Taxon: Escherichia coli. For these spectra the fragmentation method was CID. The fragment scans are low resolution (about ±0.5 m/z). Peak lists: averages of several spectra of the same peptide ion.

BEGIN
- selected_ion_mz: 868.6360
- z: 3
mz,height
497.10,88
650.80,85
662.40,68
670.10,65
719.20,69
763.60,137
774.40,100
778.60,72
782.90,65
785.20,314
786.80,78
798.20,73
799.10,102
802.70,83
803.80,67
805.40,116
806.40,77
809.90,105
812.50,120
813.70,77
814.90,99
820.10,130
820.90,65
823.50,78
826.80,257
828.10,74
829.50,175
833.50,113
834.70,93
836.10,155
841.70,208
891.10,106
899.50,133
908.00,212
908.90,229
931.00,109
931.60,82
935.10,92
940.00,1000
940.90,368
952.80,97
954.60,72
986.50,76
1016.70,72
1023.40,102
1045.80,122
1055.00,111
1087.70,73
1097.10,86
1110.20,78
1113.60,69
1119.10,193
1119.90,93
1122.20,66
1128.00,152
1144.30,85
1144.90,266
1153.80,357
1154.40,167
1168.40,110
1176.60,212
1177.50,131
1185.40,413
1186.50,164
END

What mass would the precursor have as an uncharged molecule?
First m/z − 1.00728, then × 3: 2602.886 Da.

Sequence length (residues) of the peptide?
Number of residues: 23.

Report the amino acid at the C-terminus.
Serine [S].

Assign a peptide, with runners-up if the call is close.
SM(ox)DM(ox)TQPEGEHSAHEGM(ox)EGM(ox)DM(ox)S
Certainty: firm, 99%

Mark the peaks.
798.20 is y14++ | 826.80 is y15++ | 940.00 is y17++ | 1128.00 is y20++ | 1185.40 is y21++ | 497.10 is b4 | 952.80 is b17++ | 1119.10 is b20++ or y20-H2O++ | 1176.60 is b21++ or y21-H2O++

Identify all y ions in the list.
y14, y15, y17, y20 and y21.

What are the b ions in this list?
b4 and b17.

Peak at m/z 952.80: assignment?
The peak at m/z 952.80 is the ion b17++, which here means the first 17 residues (SMDMTQPEGEHSAHEGM), charge 2+.